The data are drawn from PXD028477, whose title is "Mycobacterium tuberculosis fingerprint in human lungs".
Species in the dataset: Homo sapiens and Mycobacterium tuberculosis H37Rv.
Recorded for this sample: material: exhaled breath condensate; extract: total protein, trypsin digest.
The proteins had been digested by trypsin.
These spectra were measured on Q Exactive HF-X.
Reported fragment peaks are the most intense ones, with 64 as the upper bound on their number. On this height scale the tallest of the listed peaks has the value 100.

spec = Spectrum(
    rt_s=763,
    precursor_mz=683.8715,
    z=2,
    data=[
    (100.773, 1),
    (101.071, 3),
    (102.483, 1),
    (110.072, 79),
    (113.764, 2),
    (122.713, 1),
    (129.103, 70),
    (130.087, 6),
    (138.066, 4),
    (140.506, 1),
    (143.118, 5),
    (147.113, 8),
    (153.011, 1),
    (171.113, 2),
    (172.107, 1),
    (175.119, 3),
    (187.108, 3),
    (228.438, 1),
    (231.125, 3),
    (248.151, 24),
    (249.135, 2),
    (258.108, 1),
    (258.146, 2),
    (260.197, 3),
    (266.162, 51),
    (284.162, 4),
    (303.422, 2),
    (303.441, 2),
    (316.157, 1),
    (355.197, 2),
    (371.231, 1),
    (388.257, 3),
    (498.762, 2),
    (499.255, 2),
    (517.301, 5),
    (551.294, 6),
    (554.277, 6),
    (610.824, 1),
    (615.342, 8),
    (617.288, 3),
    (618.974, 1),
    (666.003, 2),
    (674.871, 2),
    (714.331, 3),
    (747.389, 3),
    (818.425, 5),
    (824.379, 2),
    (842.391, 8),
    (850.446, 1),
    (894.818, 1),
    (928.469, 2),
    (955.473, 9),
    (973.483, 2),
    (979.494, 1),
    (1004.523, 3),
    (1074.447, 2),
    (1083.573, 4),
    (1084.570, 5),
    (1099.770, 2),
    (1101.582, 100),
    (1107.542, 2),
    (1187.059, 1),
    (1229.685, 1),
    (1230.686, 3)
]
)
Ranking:
- HKPK[Carboxymethyl]ATEEQLK (0.75)
- none of these (0.25)
Precursor neutral mass: 1365.728 Da
Peak labels: 1101.582 = y9, 110.072 = immonium H, 129.103 = y1-18, 266.162 = b2, 248.151 = b2-18, 147.113 = y1, 615.342 = y10^2+, 551.294 = y9^2+, 554.277 = b9^2+, 130.087 = y1-17, 818.425 = y7, 1084.570 = y9-17, 517.301 = y4, 1083.573 = y9-18, 284.162 = internal PK[Carboxymethyl], 1004.523 = y8, 714.331 = internal PK[Carboxymethyl]ATEE, 747.389 = y6, 101.071 = immonium Q, 260.197 = y2, 388.257 = y3, 355.197 = internal PK[Carboxymethyl]A, 258.146 = internal K[Carboxymethyl]A, 249.135 = b2-17, 674.871 = prec-18^2+, 1107.542 = b9, 371.231 = y3-17, 610.824 = b10^2+, 1229.685 = y10, 979.494 = b8, 850.446 = b7, 258.108 = internal EQ